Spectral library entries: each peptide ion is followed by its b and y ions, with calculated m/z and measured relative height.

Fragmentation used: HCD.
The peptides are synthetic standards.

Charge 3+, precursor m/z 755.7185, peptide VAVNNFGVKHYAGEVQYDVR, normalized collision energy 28
171.113, 66 (b2); 175.119, 18 (y1); 270.181, 16 (b3); 274.187, 39 (y2); 533.793, 4 (b10++); 552.278, 21 (y4); 615.325, 14 (b11++); 668.818, 23 (y11++);
680.336, 35 (y5); 732.865, 14 (y12++); 743.875, 15 (b14++); 779.405, 32 (y6); 810.910, 52 (y14++); 884.444, 44 (y15++); 908.447, 16 (y7); 941.466, 43 (y16++);
965.469, 57 (y8); 996.484, 14 (b18++); 998.487, 100 (y17++); 1036.506, 53 (y9); 1048.021, 54 (y18++); 1083.540, 36 (y19++); 1199.569, 22 (y10); 1336.628, 16 (y11)

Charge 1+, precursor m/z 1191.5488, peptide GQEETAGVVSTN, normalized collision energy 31
133.061, 36 (y1); 186.087, 89 (b2); 234.108, 41 (y2); 315.130, 88 (b3); 321.140, 47 (y3); 420.209, 48 (y4); 673.279, 79 (b7); 772.347, 100 (b8)

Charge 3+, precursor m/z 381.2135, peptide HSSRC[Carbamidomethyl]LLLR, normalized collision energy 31
175.119, 26 (y1); 225.098, 6 (b2); 234.619, 2 (b4++); 288.203, 10 (y2); 314.635, 3 (b5++); 371.177, 5 (b6++); 401.287, 15 (y3); 415.755, 2 (y6++);
427.719, 3 (b7++); 459.271, 15 (y7++); 468.231, 1 (b4); 484.261, 1 (b8++); 502.787, 100 (y8++); 514.371, 9 (y4); 674.402, 14 (y5); 741.346, 1 (b6);
854.430, 1 (b7)